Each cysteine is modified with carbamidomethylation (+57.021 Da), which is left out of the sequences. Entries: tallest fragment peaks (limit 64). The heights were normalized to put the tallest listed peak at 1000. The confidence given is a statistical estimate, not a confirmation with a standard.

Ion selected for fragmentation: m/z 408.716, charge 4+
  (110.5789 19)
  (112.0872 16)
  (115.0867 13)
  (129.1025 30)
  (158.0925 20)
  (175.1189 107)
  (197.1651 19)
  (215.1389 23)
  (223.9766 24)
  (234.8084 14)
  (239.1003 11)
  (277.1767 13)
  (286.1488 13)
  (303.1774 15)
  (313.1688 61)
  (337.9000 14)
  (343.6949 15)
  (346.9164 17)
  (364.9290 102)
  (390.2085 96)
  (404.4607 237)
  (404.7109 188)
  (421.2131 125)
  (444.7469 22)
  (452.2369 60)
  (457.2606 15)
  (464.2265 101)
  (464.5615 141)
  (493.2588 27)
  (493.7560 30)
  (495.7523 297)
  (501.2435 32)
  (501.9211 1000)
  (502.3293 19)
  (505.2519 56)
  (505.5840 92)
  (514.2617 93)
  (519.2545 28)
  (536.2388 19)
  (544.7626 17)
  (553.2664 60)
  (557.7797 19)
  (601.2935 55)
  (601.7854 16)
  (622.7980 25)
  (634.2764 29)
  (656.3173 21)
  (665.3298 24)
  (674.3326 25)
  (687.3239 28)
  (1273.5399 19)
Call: KLERDSLRDESQR [0.99]
Mods: none
Formula: C65H114N24O25
Theoretical neutral mass: 1630.8387 Da
Bonds covered: 11 of 12
Order taken from the database: L7-R8
Interpreted peaks:
  (110.5789 19) (n/a)
  (112.0872 16) (R-NH3 immonium)
  (115.0867 13) (n/a)
  (129.1025 30) (n/a)
  (158.0925 20) (y1-NH3)
  (175.1189 107) (y1)
  (197.1651 19) (n/a)
  (215.1389 23) (n/a)
  (223.9766 24) (n/a)
  (234.8084 14) (n/a)
  (239.1003 11) (n/a)
  (277.1767 13) (n/a)
  (286.1488 13) (y2-NH3)
  (303.1774 15) (y2)
  (313.1688 61) (b5-NH3²⁺)
  (337.9000 14) (n/a)
  (343.6949 15) (n/a)
  (346.9164 17) (n/a)
  (364.9290 102) (n/a)
  (390.2085 96) (y3)
  (404.4607 237) (parent-NH3⁴⁺)
  (404.7109 188) (parent-NH3⁴⁺ isotope)
  (421.2131 125) (y10³⁺)
  (444.7469 22) (n/a)
  (452.2369 60) (y7²⁺)
  (457.2606 15) (n/a)
  (464.2265 101) (y11³⁺)
  (464.5615 141) (y11³⁺ isotope)
  (493.2588 27) (n/a)
  (493.7560 30) (n/a)
  (495.7523 297) (y8²⁺)
  (501.2435 32) (y4-H2O)
  (501.9211 1000) (y12³⁺)
  (502.3293 19) (n/a)
  (505.2519 56) (n/a)
  (505.5840 92) (n/a)
  (514.2617 93) (internal LERD)
  (519.2545 28) (y4)
  (536.2388 19) (n/a)
  (544.7626 17) (n/a)
  (553.2664 60) (y9²⁺)
  (557.7797 19) (n/a)
  (601.2935 55) (n/a)
  (601.7854 16) (n/a)
  (622.7980 25) (y10-NH3²⁺)
  (634.2764 29) (y5)
  (656.3173 21) (n/a)
  (665.3298 24) (n/a)
  (674.3326 25) (n/a)
  (687.3239 28) (y11-NH3²⁺)
  (1273.5399 19) (n/a)

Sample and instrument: Sample: Homo sapiens. For digestion, trypsin was used. Spectra were acquired by HCD fragmentation.